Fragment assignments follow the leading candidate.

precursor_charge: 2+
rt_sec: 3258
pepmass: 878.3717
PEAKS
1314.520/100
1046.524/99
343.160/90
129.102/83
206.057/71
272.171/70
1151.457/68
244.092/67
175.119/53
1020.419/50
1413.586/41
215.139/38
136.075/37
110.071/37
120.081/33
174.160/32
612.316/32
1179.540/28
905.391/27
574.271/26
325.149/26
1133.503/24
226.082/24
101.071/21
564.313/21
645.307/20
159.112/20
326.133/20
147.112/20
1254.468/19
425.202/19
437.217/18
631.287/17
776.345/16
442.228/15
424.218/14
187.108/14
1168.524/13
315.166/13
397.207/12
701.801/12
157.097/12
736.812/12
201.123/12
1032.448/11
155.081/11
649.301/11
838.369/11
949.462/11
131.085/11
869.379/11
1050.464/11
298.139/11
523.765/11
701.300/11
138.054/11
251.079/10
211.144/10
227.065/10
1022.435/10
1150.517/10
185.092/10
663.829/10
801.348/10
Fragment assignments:
175.119 y1
437.217 y3
574.271 y4
645.307 y5
776.345 y6
905.391 y7
1020.419 y8
1151.457 y9
1314.520 y10
1413.586 y11
244.092 b2
343.160 b3
442.228 b4
226.082 b2-18
227.065 b2-17
325.149 b3-18
326.133 b3-17
424.218 b4-18
425.202 b4-17
101.071 a1
315.166 a3
110.071 Imm-H
120.081 Imm-F
136.075 Imm-Y
Hits:
1. QDVVYMDEMAHFDR 99%
Modifications: none
Elemental formula: C75H110N20O25S2
Share of listed intensity explained: 49%
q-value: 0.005

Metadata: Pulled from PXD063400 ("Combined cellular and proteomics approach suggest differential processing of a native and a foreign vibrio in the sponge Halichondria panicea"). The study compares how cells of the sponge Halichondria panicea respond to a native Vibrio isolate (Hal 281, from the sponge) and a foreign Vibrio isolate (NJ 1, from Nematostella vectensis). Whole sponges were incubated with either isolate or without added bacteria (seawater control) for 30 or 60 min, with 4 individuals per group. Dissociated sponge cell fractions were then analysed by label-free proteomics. Experimental condition: organism: Halichondria panicea; material: dissociated sponge cells. Proteolysis: trypsin. Spectra from Q Exactive Plus, fragmentation method HCD.